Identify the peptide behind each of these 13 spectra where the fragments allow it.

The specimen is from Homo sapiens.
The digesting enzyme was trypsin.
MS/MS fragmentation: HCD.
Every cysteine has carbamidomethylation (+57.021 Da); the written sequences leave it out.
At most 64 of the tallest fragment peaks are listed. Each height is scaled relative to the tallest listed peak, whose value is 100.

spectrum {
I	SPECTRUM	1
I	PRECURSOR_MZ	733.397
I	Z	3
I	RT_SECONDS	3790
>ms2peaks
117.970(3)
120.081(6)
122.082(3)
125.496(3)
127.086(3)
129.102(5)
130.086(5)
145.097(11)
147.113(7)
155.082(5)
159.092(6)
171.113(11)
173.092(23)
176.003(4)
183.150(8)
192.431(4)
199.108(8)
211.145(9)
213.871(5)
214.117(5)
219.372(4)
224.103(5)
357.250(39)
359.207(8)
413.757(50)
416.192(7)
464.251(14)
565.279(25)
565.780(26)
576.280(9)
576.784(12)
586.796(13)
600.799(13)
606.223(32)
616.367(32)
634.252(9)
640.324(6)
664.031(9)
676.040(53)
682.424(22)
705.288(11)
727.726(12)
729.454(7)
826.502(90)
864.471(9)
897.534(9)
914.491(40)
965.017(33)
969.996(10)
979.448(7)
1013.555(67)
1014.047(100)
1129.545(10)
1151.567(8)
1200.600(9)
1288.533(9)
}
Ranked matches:
- ATPTTSRPSLSSDAPITSAPLK (90%)
Theoretical neutral mass: 2197.1590 Da | Source protein: Complement component C1q receptor (CD93, Q9NPY3) | Residues the ladder does not order: A1-T2, T5-D13, T17-A19
Peak labels:
* 826.502 = y8
* 1013.555 = y20++
* 413.757 = y8++
* 914.491 = y18++
* 357.250 = y3
* 965.017 = y19++
* 616.367 = y6
* 173.092 = b2
* 727.726 = p-NH3+++
* 171.113 = int. TP-CO
* 145.097 = a2
* 969.996 = b20++
* 211.145 = int. PI
* 897.534 = y9
* 183.150 = int. PI-CO
* 199.108 = int. TP
* 147.113 = y1
* 729.454 = y7
* 155.082 = b2-H2O
* 130.086 = y1-NH3
* 129.102 = y1-H2O

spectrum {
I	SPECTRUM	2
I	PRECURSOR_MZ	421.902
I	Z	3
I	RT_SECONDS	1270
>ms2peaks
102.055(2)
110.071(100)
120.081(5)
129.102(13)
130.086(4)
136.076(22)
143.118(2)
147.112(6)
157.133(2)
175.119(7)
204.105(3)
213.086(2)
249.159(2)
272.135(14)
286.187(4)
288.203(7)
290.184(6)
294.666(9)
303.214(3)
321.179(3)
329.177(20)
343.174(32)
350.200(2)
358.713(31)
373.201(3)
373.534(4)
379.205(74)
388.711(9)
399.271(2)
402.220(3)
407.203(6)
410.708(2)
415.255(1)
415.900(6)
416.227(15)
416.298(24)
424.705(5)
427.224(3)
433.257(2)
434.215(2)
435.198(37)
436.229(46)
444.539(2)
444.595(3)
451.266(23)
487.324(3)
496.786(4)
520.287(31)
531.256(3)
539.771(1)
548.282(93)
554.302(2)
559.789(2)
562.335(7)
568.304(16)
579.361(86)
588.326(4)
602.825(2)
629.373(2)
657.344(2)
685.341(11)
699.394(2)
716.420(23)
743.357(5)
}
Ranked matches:
- RDYLHYIRK (99%)
Theoretical neutral mass: 1262.6884 Da | Source protein: Small ribosomal subunit protein uS17 (RPS11, P62280) | Residues the ladder does not order: none
Peak labels:
* 110.071 = imm. H
* 548.282 = b4
* 579.361 = y4
* 435.198 = b3
* 343.174 = b5++
* 520.287 = a4
* 358.713 = y5++
* 416.298 = y3
* 716.420 = y5
* 136.076 = imm. Y
* 416.227 = p-NH3+++
* 272.135 = b2
* 129.102 = y1-H2O
* 685.341 = b5
* 562.335 = y4-NH3
* 147.112 = y1
* 290.184 = y4++
* 407.203 = a3
* 415.900 = p-H2O+++
* 424.705 = b6++
* 130.086 = y1-NH3
* 286.187 = y2-NH3
* 496.786 = y7++
* 303.214 = y2
* 531.256 = b4-NH3
* 433.257 = int. YIR
* 399.271 = y3-NH3
* 699.394 = y5-NH3
* 554.302 = y8++
* 657.344 = a5
* 350.200 = y5-NH3++
* 415.255 = y6++

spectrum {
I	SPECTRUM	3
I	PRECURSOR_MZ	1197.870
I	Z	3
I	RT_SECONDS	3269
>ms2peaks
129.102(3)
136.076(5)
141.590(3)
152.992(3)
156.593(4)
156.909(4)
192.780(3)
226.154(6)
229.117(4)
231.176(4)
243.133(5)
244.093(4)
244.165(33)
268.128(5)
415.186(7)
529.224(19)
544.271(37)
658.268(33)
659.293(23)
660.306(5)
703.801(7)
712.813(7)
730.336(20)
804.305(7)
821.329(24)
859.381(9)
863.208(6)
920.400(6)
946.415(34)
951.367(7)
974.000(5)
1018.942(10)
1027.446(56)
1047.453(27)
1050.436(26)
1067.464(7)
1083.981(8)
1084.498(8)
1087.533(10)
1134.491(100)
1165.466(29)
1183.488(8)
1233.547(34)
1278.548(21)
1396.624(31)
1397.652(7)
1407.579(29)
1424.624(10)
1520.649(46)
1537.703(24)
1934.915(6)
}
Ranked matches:
- QEVESHEEVDLELPSTENEYVSTSEADGGGEPK isolated at M+1 (90%)
Theoretical neutral mass: 3589.5704 Da | Source protein: WW domain-binding protein 4 (WBP4, O75554) | Residues the ladder does not order: Q1-V9, D10-E12, P14-E19, G28-E31, P32-K33
Peak labels:
* 1134.491 = y12
* 1027.446 = y20++
* 544.271 = y6
* 1233.547 = y13
* 946.415 = y10
* 244.165 = y2
* 658.268 = int. PSTENE
* 1396.624 = y14
* 1165.466 = b10-NH3
* 1407.579 = b12-NH3
* 1047.453 = y11
* 1050.436 = b9-NH3
* 1537.703 = b13
* 659.293 = y7
* 1278.548 = b11-NH3
* 730.336 = y8
* 529.224 = int. PSTEN
* 1424.624 = b12
* 1018.942 = y20-NH3++
* 859.381 = y9
* 1083.981 = y21++
* 951.367 = b8-NH3
* 712.813 = b12++
* 415.186 = int. PSTE
* 1067.464 = b9
* 703.801 = b12-H2O++
* 226.154 = y2-H2O
* 136.076 = imm. Y
* 243.133 = int. LE
* 244.093 = int. EN
* 229.117 = int. EV
* 129.102 = y1-H2O

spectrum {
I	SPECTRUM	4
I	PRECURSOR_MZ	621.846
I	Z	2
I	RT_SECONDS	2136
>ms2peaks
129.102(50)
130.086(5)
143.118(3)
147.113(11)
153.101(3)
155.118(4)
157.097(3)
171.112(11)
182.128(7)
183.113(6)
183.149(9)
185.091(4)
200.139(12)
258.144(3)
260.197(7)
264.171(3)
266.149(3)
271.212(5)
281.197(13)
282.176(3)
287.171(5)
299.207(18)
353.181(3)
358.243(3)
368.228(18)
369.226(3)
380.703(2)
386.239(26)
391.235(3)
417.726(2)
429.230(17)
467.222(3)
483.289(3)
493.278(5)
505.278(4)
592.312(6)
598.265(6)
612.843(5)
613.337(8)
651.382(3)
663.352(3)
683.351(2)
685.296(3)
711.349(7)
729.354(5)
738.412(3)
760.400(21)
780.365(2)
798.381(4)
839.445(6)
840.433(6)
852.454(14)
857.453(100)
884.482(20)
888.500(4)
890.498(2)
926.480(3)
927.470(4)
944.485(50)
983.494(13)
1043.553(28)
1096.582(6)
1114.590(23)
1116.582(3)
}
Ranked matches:
- KAVSPPASNMLK (99%)
Theoretical neutral mass: 1241.6802 Da | Source protein: Cysteine-rich secretory protein 2 (CRISP2, P16562) | Residues the ladder does not order: none
Peak labels:
* 857.453 = y8
* 944.485 = y9
* 129.102 = y1-H2O
* 1043.553 = y10
* 386.239 = b4
* 1114.590 = y11
* 760.400 = y7
* 299.207 = b3
* 368.228 = b4-H2O
* 429.230 = y8++
* 852.454 = b9
* 983.494 = b10
* 281.197 = b3-H2O
* 200.139 = b2
* 147.113 = y1
* 171.112 = int. AV
* 613.337 = p-NH3++
* 182.128 = b2-H2O
* 260.197 = y2
* 1096.582 = b11
* 839.445 = y8-H2O
* 183.113 = b2-NH3
* 592.312 = y5
* 840.433 = y8-NH3
* 598.265 = int. PPASNM
* 130.086 = y1-NH3
* 612.843 = p-H2O++
* 271.212 = a3
* 505.278 = y4
* 185.091 = int. SP
* 266.149 = int. PPA
* 358.243 = a4
* 467.222 = int. PPASN
* 353.181 = int. SPPA
* 663.352 = y6
* 157.097 = int. SP-CO
* 483.289 = b5
* 391.235 = y3
* 651.382 = b7
* 258.144 = int. AVS
* 143.118 = int. AV-CO
* 926.480 = y9-H2O
* 738.412 = b8
* 417.726 = b9-H2O++
* 380.703 = y7++

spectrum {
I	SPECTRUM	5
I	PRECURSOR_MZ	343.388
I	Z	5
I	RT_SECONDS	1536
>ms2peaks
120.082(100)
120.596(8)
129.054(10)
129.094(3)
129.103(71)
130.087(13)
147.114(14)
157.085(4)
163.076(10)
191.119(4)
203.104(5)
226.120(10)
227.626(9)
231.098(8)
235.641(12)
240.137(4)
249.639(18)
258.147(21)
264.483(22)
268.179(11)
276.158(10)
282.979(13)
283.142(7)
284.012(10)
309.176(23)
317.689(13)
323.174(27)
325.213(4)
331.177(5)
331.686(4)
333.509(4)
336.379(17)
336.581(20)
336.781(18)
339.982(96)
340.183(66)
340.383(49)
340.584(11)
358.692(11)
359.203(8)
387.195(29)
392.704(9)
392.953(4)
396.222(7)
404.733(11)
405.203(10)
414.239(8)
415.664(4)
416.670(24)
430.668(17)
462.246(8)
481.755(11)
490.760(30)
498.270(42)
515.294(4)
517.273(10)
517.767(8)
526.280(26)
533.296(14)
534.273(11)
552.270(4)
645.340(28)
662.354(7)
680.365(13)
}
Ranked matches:
- KRTEFAGDKFKEEK (99%)
Theoretical neutral mass: 1711.8893 Da | Source protein: Mitochondrial import inner membrane translocase subunit TIM44 (TIMM44, O43615) | Residues the ladder does not order: K1-E4
Peak labels:
* 120.082 = imm. F
* 339.982 = p-NH3^5
* 129.103 = y1-H2O
* 340.183 = p-NH3^5 iso1
* 340.383 = p-NH3^5 iso2
* 498.270 = b4-NH3
* 490.760 = y8++
* 387.195 = b7-NH3++
* 645.340 = b5-NH3
* 323.174 = b5-NH3++
* 526.280 = y9++
* 258.147 = b4++
* 249.639 = b4-NH3++
* 147.114 = y1
* 533.296 = y4
* 680.365 = y5
* 130.087 = y1-NH3
* 268.179 = b2-NH3
* 534.273 = int. RTEF
* 481.755 = y8-H2O++
* 404.733 = y6++
* 340.584 = p-NH3^5 iso3
* 358.692 = b6-NH3++
* 405.203 = y3
* 276.158 = y2
* 517.273 = b9++
* 462.246 = y7++
* 517.767 = y9-NH3++
* 231.098 = int. TE
* 396.222 = y6-NH3++
* 662.354 = b5
* 203.104 = y3++
* 331.686 = b5++
* 515.294 = b4

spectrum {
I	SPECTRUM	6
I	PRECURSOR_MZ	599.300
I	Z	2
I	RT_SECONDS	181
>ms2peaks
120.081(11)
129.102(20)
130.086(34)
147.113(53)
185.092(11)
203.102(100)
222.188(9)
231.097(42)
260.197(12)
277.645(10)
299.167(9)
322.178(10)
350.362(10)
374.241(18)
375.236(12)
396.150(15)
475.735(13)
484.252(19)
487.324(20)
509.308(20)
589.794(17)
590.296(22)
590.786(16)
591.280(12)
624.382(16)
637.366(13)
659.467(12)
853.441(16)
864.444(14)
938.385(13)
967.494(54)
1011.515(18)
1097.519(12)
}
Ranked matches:
- TENNDHINLK (75%)
- TENNN[Deamidated]HINLK (10%)
- TENN[Deamidated]NHINLK (5%)
Peak labels for the leading candidate:
* 203.102 = a2
* 967.494 = y8
* 147.113 = y1
* 231.097 = b2
* 130.086 = y1-NH3
* 590.296 = p-H2O++
* 487.324 = y4
* 129.102 = y1-H2O
* 484.252 = y8++
* 374.241 = y3
* 624.382 = y5
* 853.441 = y7
* 590.786 = p-NH3++
* 475.735 = y8-NH3++
* 938.385 = b8
* 260.197 = y2

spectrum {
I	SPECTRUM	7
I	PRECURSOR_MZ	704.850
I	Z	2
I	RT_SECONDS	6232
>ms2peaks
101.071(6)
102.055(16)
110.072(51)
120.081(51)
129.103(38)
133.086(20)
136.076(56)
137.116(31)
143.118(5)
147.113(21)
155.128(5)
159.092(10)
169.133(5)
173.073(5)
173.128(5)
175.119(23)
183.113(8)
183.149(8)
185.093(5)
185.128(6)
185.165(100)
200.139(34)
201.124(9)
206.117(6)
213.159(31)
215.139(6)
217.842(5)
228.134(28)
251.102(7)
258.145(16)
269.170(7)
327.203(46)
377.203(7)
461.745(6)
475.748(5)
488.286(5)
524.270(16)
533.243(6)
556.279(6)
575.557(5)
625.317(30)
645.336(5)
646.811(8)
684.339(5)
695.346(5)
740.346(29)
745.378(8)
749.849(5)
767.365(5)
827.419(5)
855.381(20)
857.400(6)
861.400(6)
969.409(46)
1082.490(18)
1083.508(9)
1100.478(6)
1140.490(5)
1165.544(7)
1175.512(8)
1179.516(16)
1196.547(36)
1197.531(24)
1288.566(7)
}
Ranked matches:
- VINLNDN[Deamidated]TFTEK (99%)
Theoretical neutral mass: 1407.6882 Da | Source protein: Ran GTPase-activating protein 1 (RANGAP1, P46060) | Residues the ladder does not order: V1-I2, T10-E11
Peak labels:
* 185.165 = a2
* 120.081 = imm. F
* 969.409 = y8
* 327.203 = b3
* 129.103 = y1-H2O
* 1196.547 = y10
* 200.139 = int. IN-CO
* 213.159 = b2
* 625.317 = y5
* 740.346 = y6
* 228.134 = int. IN
* 147.113 = y1
* 855.381 = y7
* 1082.490 = y9
* 1179.516 = y10-NH3
* 102.055 = imm. E
* 524.270 = y4
* 258.145 = y2-H2O
* 646.811 = y11-NH3++
* 377.203 = y3
* 533.243 = y9-NH3++
* 767.365 = b7-NH3

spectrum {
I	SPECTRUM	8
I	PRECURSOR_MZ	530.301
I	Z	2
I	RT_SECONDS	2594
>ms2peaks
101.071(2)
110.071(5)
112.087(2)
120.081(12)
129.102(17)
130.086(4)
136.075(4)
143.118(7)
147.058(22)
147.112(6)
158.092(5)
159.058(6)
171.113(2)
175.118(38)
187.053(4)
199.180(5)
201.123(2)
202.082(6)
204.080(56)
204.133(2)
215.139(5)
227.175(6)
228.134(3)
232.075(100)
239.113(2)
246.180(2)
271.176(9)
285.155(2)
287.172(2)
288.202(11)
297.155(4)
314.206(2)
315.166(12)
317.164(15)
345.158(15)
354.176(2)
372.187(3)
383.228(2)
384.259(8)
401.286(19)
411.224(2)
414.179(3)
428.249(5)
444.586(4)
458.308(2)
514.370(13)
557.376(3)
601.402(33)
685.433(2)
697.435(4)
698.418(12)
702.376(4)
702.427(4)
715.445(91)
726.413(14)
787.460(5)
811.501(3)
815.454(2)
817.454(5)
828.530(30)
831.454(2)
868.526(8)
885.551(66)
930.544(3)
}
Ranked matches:
- [Carbamyl]-MGINSILLR (99%)
Theoretical neutral mass: 1058.5907 Da | Source protein: Novel acetylcholine receptor chaperone (TMEM35A, Q53FP2) | Residues the ladder does not order: none
Peak labels:
* 232.075 = b2
* 715.445 = y6
* 885.551 = y8
* 204.080 = a2
* 175.118 = y1
* 601.402 = y5
* 828.530 = y7
* 147.058 = a1
* 401.286 = y3
* 317.164 = a3
* 345.158 = b3
* 514.370 = y4
* 315.166 = int. INS
* 698.418 = y6-NH3
* 288.202 = y2
* 271.176 = y2-NH3
* 384.259 = y3-NH3
* 868.526 = y8-NH3
* 143.118 = int. GI-CO
* 202.082 = int. NS
* 227.175 = int. IL
* 428.249 = int. INSI
* 199.180 = int. IL-CO
* 158.092 = y1-NH3
* 297.155 = int. INS-H2O
* 697.435 = y6-H2O
* 228.134 = int. IN
* 372.187 = int. GINS
* 811.501 = y7-NH3
* 201.123 = int. SI
* 314.206 = int. SIL
* 112.087 = imm. R-NH3
* 171.113 = int. GI
* 285.155 = int. GIN

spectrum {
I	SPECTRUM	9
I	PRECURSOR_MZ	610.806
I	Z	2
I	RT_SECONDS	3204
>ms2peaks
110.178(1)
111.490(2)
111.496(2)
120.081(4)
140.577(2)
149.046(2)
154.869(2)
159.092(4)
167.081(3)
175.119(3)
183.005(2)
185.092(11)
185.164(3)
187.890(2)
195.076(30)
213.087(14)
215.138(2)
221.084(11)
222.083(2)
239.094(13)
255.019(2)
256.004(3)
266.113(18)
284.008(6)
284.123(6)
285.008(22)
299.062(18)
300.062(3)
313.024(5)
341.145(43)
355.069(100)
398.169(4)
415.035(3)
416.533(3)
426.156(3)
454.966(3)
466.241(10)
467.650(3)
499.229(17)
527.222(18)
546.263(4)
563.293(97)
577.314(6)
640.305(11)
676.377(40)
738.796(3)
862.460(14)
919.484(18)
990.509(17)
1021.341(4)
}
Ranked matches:
- [Acetyl]-TSAGWLPSFGR (99%)
Theoretical neutral mass: 1219.5986 Da | Source protein: Centrosomal AT-AC splicing factor (CENATAC, Q86UT8) | Residues the ladder does not order: T1-S2, S8-G10
Peak labels:
* 563.293 = y5
* 341.145 = b4-H2O
* 676.377 = y6
* 919.484 = y8
* 527.222 = b5-H2O
* 990.509 = y9
* 213.087 = b2-H2O
* 862.460 = y7
* 185.092 = int. PS
* 640.305 = b6-H2O
* 466.241 = y4
* 284.123 = b3-H2O
* 546.263 = y5-NH3
* 159.092 = imm. W
* 120.081 = imm. F
* 167.081 = int. PS-H2O
* 175.119 = y1

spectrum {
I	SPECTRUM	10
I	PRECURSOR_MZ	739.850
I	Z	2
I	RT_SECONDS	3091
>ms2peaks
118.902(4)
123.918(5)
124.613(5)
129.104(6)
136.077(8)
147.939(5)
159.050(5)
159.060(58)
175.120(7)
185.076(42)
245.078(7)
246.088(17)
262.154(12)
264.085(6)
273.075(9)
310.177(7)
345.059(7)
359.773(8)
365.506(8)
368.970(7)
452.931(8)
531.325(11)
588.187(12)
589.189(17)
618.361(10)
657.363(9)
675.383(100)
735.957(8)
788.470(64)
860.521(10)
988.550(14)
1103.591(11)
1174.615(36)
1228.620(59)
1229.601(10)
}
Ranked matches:
- [Acetyl]-MMADEALGSGLVSR (90%)
Theoretical neutral mass: 1477.6905 Da | Source protein: Delta(3,5)-Delta(2,4)-dienoyl-CoA isomerase, mitochondrial (ECH1, Q13011) | Residues the ladder does not order: M1-M2, E5-A6, G10-V12
Peak labels:
* 675.383 = y7
* 788.470 = y8
* 1174.615 = y12
* 988.550 = y10
* 262.154 = y2
* 531.325 = y5
* 1103.591 = y11
* 618.361 = y6
* 245.078 = int. DE
* 175.120 = y1

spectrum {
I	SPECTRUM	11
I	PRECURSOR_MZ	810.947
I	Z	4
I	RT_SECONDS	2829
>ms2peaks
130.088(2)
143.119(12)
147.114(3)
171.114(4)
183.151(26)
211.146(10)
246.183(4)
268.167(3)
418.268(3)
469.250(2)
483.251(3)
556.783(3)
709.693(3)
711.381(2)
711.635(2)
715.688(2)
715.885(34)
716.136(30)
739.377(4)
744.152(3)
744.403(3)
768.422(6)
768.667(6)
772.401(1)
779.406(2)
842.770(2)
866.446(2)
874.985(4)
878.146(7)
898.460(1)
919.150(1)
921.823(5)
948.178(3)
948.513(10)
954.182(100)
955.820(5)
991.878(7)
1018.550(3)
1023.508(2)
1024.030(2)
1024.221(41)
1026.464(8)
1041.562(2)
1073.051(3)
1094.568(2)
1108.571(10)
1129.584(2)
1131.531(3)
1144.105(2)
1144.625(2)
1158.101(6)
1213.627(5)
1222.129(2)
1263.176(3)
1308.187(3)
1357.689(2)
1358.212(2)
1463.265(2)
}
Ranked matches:
- AVPLPMTVRGHWFLSPRTEYSVAVQTAVK (90%)
Theoretical neutral mass: 3239.7278 Da | Source protein: Phytanoyl-CoA hydroxylase-interacting protein (PHYHIP, Q92561) | Residues the ladder does not order: A1-V2, T7-H11, L14-S21, A23-Q25, T26-A27
Peak labels:
* 954.182 = y25+++
* 1024.221 = y27+++
* 183.151 = int. PL-CO
* 143.119 = a2
* 211.146 = int. PL
* 948.513 = y17++
* 991.878 = y26+++
* 878.146 = y23+++
* 768.667 = y27++++ iso1
* 768.422 = y27++++
* 921.823 = y24+++
* 1213.627 = b21++
* 171.114 = b2
* 874.985 = y16++
* 246.183 = y2
* 1263.176 = b22++
* 744.403 = y26++++ iso1
* 268.167 = b3
* 147.114 = y1
* 1308.187 = y23-NH3++
* 744.152 = y26++++
* 418.268 = y4
* 130.088 = y1-NH3
* 1041.562 = y18++
* 1129.584 = y20-H2O++

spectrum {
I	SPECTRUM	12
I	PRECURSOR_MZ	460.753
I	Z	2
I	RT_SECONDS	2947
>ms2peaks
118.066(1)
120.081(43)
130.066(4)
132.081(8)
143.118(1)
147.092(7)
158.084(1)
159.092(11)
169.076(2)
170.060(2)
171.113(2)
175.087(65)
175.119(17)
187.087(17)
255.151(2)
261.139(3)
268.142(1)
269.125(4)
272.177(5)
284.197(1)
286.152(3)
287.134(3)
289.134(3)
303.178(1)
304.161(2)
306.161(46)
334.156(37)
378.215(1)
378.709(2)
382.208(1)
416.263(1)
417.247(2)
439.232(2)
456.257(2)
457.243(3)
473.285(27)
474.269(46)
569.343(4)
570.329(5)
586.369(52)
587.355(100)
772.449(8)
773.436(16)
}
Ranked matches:
- FWIGLQ[Deamidated]R (99%)
Theoretical neutral mass: 919.4916 Da | Source protein: Complement component C1q receptor (CD93, Q9NPY3) | Residues the ladder does not order: none
Peak labels:
* 587.355 = y5
* 306.161 = a2
* 474.269 = y4
* 120.081 = imm. F
* 334.156 = b2
* 175.119 = y1
* 773.436 = y6
* 159.092 = imm. W
* 570.329 = y5-NH3
* 286.152 = y2-H2O
* 457.243 = y4-NH3
* 287.134 = y2-NH3
* 417.247 = y3
* 171.113 = int. IG
* 378.709 = y6-NH3++
* 456.257 = y4-H2O
* 304.161 = y2
* 143.118 = int. IG-CO
* 284.197 = int. IGL

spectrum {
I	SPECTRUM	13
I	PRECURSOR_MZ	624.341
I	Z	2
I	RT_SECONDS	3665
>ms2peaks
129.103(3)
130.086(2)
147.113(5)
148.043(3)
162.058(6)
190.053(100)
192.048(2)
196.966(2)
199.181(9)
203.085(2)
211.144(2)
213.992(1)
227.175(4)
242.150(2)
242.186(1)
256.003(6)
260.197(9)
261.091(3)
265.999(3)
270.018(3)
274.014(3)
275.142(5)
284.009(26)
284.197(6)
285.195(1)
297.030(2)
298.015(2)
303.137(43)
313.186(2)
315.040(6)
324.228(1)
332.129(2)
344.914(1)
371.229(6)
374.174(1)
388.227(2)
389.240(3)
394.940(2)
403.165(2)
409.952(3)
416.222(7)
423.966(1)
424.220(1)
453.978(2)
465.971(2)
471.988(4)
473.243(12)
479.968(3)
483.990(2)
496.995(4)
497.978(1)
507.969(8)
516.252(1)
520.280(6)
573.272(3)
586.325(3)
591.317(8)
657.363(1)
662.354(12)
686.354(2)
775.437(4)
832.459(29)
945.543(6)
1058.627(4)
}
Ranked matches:
- [Acetyl]-M[Oxidation]LLGLAAMELK (99%)
Theoretical neutral mass: 1246.6665 Da | Source protein: Ras association domain-containing protein 7 (RASSF7, Q02833) | Residues the ladder does not order: none
Peak labels:
* 190.053 = b1
* 303.137 = b2
* 832.459 = y8
* 662.354 = y6
* 473.243 = b4
* 199.181 = int. LL-CO
* 260.197 = y2
* 591.317 = y5
* 416.222 = b3
* 520.280 = y4
* 945.543 = y9
* 284.197 = int. LLG
* 371.229 = y3-H2O
* 162.058 = a1
* 275.142 = a2
* 147.113 = y1
* 1058.627 = y10
* 775.437 = y7
* 227.175 = int. LL
* 129.103 = y1-H2O
* 389.240 = y3
* 261.091 = int. ME
* 586.325 = b5
* 332.129 = int. AME
* 130.086 = y1-NH3
* 403.165 = int. AAME
* 313.186 = int. GLAA
* 242.150 = int. GLA
* 388.227 = y7++
* 203.085 = int. AM
* 657.363 = b6
* 242.186 = y2-H2O
* 374.174 = int. MEL